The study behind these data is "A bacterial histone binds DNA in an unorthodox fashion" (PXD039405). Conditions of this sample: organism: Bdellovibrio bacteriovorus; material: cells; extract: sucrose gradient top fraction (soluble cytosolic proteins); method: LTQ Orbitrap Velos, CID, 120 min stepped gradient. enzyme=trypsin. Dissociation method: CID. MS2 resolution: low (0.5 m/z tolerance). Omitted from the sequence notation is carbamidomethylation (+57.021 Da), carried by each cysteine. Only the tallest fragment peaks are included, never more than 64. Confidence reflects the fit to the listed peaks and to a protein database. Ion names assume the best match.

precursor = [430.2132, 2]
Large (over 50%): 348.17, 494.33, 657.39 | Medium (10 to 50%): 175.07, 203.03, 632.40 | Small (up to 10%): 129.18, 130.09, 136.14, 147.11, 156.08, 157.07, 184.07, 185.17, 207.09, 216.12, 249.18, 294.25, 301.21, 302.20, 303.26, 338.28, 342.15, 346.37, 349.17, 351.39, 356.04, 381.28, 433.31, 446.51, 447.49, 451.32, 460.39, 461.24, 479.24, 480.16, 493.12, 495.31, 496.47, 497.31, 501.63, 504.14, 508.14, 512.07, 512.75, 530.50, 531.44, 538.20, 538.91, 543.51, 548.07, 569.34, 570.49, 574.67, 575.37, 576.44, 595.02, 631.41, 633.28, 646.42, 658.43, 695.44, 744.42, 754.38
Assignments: 147.11 (y1+ +K) | 294.25 (y2+ +F) | 381.28 (y3+ +S) | 494.33 (y4+ +I) | 657.39 (y5+ +Y) | 203.03 (b2+ +DS) | 479.24 (b4+ +YI) | 129.18 (y1-H2O+) | 130.09 (y1-NH3+) | 185.17 (b2-H2O+) | 348.17 (b3-H2O+) | 461.24 (b4-H2O+) | 175.07 (a2+) | 136.14 (imm(Y)) | 480.16 (b4+ isotope) | 495.31 (y4+ isotope) | 658.43 (y5+ isotope)
Top hit: DSYISFK (confidence 0.99)
PTMs: none | Calculated monoisotopic mass: 858.4123 Da | Error: -0.6 ppm | Share of listed intensity explained: 70% | Protein's organism: Bdellovibrio bacteriovorus | Order not fixed by the main ion series: D1-S2